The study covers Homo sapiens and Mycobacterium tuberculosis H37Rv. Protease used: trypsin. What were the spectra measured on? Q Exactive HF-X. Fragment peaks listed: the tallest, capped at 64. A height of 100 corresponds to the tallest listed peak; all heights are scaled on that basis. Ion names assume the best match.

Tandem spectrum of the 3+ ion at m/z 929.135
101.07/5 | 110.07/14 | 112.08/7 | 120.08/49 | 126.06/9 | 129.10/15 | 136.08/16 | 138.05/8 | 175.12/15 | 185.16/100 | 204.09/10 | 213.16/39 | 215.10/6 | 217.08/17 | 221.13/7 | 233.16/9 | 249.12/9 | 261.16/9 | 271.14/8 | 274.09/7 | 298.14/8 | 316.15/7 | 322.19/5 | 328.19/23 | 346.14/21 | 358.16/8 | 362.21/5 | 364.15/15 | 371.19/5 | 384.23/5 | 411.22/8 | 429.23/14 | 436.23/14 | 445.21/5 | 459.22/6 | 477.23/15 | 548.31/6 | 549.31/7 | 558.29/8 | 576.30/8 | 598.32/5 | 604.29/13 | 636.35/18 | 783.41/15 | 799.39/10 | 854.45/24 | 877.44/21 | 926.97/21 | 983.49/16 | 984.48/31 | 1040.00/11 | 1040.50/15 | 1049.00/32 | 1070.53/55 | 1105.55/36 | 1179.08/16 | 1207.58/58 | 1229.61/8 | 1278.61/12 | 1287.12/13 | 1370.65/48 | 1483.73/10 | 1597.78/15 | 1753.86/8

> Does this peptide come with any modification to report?
Yes, it carries formylation on K10.

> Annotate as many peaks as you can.
immonium H 110.07, immonium F 120.08, immonium Y 136.08, y1 175.12, a2 185.16, b2 213.16, int(VD) 215.10, int(DT) 217.08, int(TF-28) 221.13, int(FL-28) 233.16, int(TF) 249.12, int(FL) 261.16, int(K[+27.9949]N) 271.14, int(VDT-18) 298.14, int(VDT) 316.15, y2 322.19, b3 328.19, int(DTF-18) 346.14, int(LED) 358.16, int(TFL) 362.21, int(DTF) 364.15, int(DVK[+27.9949]) 371.19, int(K[+27.9949]NL) 384.23, b4-18 411.22, b4 429.23, y3 436.23, int(DTFL) 477.23, a5 548.31, y4 549.31, b5-18 558.29, b5 576.30, y10(2+) 604.29, y5 636.35, y6 783.41, y13(2+) 799.39, y7 854.45, y14(2+) 877.44, y15(2+) 926.97, y8 983.49, y16(2+) 984.48, y17-18(2+) 1040.00, y17-17(2+) 1040.50, y17(2+) 1049.00, y9 1070.53, y18(2+) 1105.55, y19(2+) 1179.08, y10 1207.58, y20(2+) 1229.61, y21-17(2+) 1278.61, y21(2+) 1287.12, y11 1370.65, y12 1483.73, y13 1597.78, y14 1753.86

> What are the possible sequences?
LVDTFLEDVK[+27.9949]NLYHSEAFSINFR
Estimated confidence: 90%
Close rivals: none found

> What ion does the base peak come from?
Ion a2 is the peak at m/z 185.16: the first 2 residues (LV), charge 1+, minus CO.

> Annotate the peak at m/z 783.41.
m/z: 783.41 | Ion: y6 | Description: the last 6 residues (FSINFR), charge 1+

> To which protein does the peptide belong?
Alpha-1-antiproteinase (SERPINA1, P34955, Bos taurus), residues 148 to 170.